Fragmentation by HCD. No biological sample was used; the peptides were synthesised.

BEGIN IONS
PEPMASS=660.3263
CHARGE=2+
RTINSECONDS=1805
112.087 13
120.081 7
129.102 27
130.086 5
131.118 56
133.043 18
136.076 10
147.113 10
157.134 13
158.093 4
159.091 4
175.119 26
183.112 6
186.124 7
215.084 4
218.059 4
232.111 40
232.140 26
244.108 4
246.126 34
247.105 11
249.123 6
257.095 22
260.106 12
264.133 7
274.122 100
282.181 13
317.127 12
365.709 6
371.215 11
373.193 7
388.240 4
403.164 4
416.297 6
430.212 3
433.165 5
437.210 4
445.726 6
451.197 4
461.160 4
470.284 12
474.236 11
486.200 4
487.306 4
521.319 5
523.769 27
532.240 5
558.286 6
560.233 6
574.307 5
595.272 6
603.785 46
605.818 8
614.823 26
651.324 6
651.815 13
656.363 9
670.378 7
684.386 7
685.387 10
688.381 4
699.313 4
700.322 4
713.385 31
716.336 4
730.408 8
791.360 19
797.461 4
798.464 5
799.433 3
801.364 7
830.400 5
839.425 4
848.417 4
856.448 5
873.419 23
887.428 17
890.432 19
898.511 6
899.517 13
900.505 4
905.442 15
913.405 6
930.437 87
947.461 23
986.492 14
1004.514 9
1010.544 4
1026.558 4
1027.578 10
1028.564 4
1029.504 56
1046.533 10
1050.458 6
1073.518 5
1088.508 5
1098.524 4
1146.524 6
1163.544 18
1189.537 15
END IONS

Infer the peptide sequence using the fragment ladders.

The 2+ precursor ion, m/z 660.3263, has neutral mass 1318.638 Da.

We read the y series from the C-terminus, starting from water plus a proton (19.018):
y1 175.119: +156.101 = R
y2 232.140: +57.021 = G
y3 388.240: +156.100 = R
y4 487.306: +99.066 = V
y6 730.408: +243.102 = a gap that could be D + K, or D + Q, or E + N, or G + W
y7 890.432: +160.024 = C(+57.02)
y8 947.461: +57.029 = G
y9 1046.533: +99.072 = V
Interval from the last y ion to the full peptide (MH+): 273.11 = a gap that could be C(+57.02) + L/I, or S + W

b ions read from the N-terminal end; the starting point is a proton (1.007):
b2 274.122: +273.115 = a gap that could be C(+57.02) + L/I, or S + W
b3 373.193: +99.071 = V
b4 430.212: +57.019 = G
b? 1088.508: +658.296 = residues left unassigned
Between the last b ion and the whole peptide (MH+ - H2O): 213.13 = a gap that could be G + R, or N + V

What the steps support is [273.115]VGC(+57.02)[243.102]VRGR; they leave the rest open.

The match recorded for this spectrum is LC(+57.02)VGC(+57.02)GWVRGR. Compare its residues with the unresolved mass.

273.115: LC(+57.02), 273.115 by calculation
243.102: GW, 243.101 by calculation
Total: 1318.639 Da calculated, 1318.638 Da from the precursor.

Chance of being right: 0.99
Interpreted peaks: {"imm(R-NH3)": 112.087, "imm(C(cam))": 133.043, "y1-NH3": 158.093, "imm(W)": 159.091, "y1": 175.119, "GC(+57.02) internal": 218.059, "C(+57.02)V-CO internal": 232.111, "y2": 232.140, "GW internal": 244.108, "a2": 246.126, "C(+57.02)V internal": 260.106, "b2": 274.122, "C(+57.02)VG internal": 317.127, "y6^2": 365.709, "y3-NH3": 371.215, "b3": 373.193, "y3": 388.240, "b4": 430.212, "y7-NH3^2": 437.210, "y7^2": 445.726, "GC(+57.02)GW internal": 461.160, "y4-NH3": 470.284, "y8^2": 474.236, "y4": 487.306, "y9^2": 523.769, "y10-NH3^2": 595.272, "y10^2": 603.785, "p-H2O^2": 651.324, "p-NH3^2": 651.815, "y5-NH3": 656.363, "y6-NH3": 713.385, "y6": 730.408, "y7-NH3": 873.419, "y7": 890.432, "y8-NH3": 930.437, "y8": 947.461, "y9-NH3": 1029.504, "y9": 1046.533, "b9": 1088.508, "y10-NH3": 1189.537}